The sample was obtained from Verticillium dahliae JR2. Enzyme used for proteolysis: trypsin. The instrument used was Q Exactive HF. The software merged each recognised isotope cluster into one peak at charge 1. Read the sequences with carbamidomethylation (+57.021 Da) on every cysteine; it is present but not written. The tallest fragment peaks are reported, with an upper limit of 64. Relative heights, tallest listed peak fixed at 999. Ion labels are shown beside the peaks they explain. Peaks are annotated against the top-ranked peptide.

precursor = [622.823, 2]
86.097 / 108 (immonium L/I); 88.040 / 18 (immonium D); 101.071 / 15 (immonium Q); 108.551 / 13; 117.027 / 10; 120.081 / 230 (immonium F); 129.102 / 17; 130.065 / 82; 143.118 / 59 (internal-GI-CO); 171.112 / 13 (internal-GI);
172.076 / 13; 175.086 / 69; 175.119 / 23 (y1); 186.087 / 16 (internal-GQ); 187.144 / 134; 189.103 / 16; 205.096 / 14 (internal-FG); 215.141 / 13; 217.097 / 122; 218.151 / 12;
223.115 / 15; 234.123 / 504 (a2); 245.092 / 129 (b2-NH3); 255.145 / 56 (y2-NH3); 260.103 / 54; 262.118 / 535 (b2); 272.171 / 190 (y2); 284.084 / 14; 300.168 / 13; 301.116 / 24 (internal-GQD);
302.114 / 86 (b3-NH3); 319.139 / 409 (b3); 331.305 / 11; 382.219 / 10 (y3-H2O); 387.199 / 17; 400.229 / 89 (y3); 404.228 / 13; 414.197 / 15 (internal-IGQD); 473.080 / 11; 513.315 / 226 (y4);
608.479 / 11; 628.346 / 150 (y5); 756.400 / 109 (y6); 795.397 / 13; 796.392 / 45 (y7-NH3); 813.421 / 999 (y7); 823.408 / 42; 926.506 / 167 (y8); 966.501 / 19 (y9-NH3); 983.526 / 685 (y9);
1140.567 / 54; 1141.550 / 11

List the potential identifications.
  NFGIGQDIQPR (high, 99%)